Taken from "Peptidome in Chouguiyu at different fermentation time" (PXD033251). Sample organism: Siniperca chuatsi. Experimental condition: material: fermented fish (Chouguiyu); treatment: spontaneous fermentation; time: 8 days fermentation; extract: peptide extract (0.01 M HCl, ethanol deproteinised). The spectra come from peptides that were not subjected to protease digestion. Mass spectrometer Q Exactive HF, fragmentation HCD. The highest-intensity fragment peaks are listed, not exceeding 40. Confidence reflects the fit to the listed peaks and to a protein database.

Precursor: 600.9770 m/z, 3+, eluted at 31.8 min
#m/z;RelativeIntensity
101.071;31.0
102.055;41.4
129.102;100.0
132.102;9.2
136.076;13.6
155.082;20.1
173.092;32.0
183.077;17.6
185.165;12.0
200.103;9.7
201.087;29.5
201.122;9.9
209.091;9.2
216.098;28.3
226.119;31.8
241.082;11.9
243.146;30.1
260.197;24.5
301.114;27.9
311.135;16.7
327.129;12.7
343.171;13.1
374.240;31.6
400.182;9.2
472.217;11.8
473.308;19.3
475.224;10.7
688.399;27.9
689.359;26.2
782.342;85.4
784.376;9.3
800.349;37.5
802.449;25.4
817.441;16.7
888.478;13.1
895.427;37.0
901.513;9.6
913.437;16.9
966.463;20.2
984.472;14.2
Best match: EAQERADIAESQVNKL
Assignment confidence: near certain, 99%
Mods: none | Formula: C74H125N23O29 | Theoretical neutral mass: 1799.9014 Da | Precursor error: +4.3 ppm | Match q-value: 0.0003 | Measured neutral mass: 1799.909 Da | Residues whose order the peaks leave open: E1-A2, Q3-D7, S11-Q12
What each peak is: imm. Q = 101.071, a1 = 102.055, y1 = 132.102, a2 = 173.092, b2-H2O = 183.077, AQ internal = 200.103, b2 = 201.087, SQ internal = 216.098, NK internal = 243.146, y2 = 260.197, b3-H2O = 311.135, RAD internal = 343.171, y3 = 374.240, ERAD internal = 472.217, y4 = 473.308, y6 = 688.399, b7-H2O = 782.342, b7 = 800.349, y7 = 817.441, y8 = 888.478, b8-H2O = 895.427, b8 = 913.437, b9-H2O = 966.463, b9 = 984.472